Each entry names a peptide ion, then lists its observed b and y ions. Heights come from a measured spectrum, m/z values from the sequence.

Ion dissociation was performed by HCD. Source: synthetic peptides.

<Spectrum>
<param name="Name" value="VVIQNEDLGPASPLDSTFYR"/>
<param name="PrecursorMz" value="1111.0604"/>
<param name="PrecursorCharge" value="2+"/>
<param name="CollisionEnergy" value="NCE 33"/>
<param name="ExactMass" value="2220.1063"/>
<MZ>1310.6376 1253.6161 998.4942 673.3304 199.1441 1423.7216 175.1190 1538.7485 1085.5262 1667.7911 1781.8341 798.3992 485.2507 312.2282 788.3574 440.2867 338.1823 586.2984</MZ>
<intensity>100 72 71 63 36 26 23 23 22 14 13 12 10 10 9 8 7 7</intensity>
<ann>"y_12" "y_11" "y_8" "y_5" "b_2" "y_13" "y_1" "y_14" "y_9" "y_15" "y_16" "b_7" "y_3" "b_3" "y_6" "b_4" "y_2" "y_4"</ann>
</Spectrum>

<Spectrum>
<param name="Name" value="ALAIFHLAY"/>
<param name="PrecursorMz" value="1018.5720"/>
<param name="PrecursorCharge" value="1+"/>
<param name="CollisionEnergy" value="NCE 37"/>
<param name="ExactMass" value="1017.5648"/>
<MZ>256.1656 185.1284 653.3770 369.2496 503.2613 516.3181 766.4610 182.0812 650.3297 253.1183 837.4981 366.2024</MZ>
<intensity>100 52 33 26 10 8 6 2 2 2 1 1</intensity>
<ann>"b_3" "b_2" "b_6" "b_4" "y_4" "b_5" "b_7" "y_1" "y_5" "y_2" "b_8" "y_3"</ann>
</Spectrum>

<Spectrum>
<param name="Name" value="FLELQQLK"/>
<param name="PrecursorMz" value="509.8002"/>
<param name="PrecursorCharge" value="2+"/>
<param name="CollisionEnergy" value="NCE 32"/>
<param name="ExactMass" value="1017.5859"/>
<MZ>758.4407 261.1598 629.3981 871.5247 516.3140 388.2554 390.2024 147.1128 260.1969 436.2660 503.2864 631.3450 315.2027 258.6606</MZ>
<intensity>100 41 36 20 14 12 10 9 8 2 1 1 1 1</intensity>
<ann>"y_6" "b_2" "y_5" "y_7" "y_4" "y_3" "b_3" "y_1" "y_2" "y_7++" "b_4" "b_5" "y_5++" "y_4++"</ann>
</Spectrum>

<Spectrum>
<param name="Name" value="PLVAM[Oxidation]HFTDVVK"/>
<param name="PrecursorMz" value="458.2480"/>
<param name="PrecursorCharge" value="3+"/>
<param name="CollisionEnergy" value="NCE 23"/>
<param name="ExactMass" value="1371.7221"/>
<MZ>581.7999 638.3419 211.1441 514.7471 147.1128 532.2657 561.3243 333.1756 564.2813 708.3926 345.2496 406.7098 496.7471 423.2294 613.8156 246.1812 845.4516 665.3439 310.2125 173.1284 528.2850 457.2336 381.2496 460.2766</MZ>
<intensity>100 51 36 32 27 22 17 16 14 12 10 8 6 6 6 4 4 4 3 3 3 3 2 2</intensity>
<ann>"y_10++" "y_11++" "b_2" "b_9++" "y_1" "y_9++" "y_5" "b_6++" "b_10++" "y_6" "y_3" "b_7++" "y_8++" "y_7++" "b_11++" "y_2" "y_7" "b_6" "b_3" "y_3++" "b_5" "b_8++" "b_4" "y_4"</ann>
</Spectrum>

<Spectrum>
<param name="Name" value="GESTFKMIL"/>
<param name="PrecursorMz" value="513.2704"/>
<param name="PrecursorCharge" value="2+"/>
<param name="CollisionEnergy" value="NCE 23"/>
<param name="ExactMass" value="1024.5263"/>
<MZ>132.1019 894.4390 839.4695 781.3549 187.0713 245.1860 651.3898 752.4375 650.3144</MZ>
<intensity>100 83 70 56 43 29 17 17 8</intensity>
<ann>"y_1" "b_8" "y_7" "b_7" "b_2" "y_2" "y_5" "y_6" "b_6"</ann>
</Spectrum>

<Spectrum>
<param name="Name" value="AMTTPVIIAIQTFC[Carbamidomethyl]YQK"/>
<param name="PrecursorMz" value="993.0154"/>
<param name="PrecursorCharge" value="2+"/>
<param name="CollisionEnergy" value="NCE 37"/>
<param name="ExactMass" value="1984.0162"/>
<MZ>203.0849 598.2654 745.3338 438.2347 1158.5612 1087.5240 846.3815 1384.7294 275.1714 1271.6453 304.1326 1580.8505</MZ>
<intensity>100 68 55 51 45 45 39 34 34 31 31 29</intensity>
<ann>"b_2" "y_4" "y_5" "y_3" "y_9" "y_8" "y_6" "y_11" "y_2" "y_10" "b_3" "y_13"</ann>
</Spectrum>

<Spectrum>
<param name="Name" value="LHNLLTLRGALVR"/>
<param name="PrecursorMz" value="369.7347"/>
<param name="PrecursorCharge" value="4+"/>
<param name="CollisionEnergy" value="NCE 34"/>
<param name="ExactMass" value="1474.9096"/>
<MZ>443.2851 365.1932 251.1503 392.7612 175.1190 478.2773 515.3300 499.8271 274.1874 336.2192 387.2714 613.3906 458.3085 591.3613 258.1686 454.9491 556.3691 194.1394 671.4311 239.6423 346.7081 321.2029 295.8591</MZ>
<intensity>100 51 41 22 21 17 12 8 5 4 3 3 2 1 1 1 1 1 1 1 1 1 1</intensity>
<ann>"y_8++" "b_3" "b_2" "y_7++" "y_1" "b_4" "y_5" "y_9++" "y_2" "y_6++" "y_3" "y_11++" "y_4" "b_5" "y_5++" "y_12+++" "y_10++" "y_3++" "y_6" "b_4++" "b_6++" "b_8+++" "y_8+++"</ann>
</Spectrum>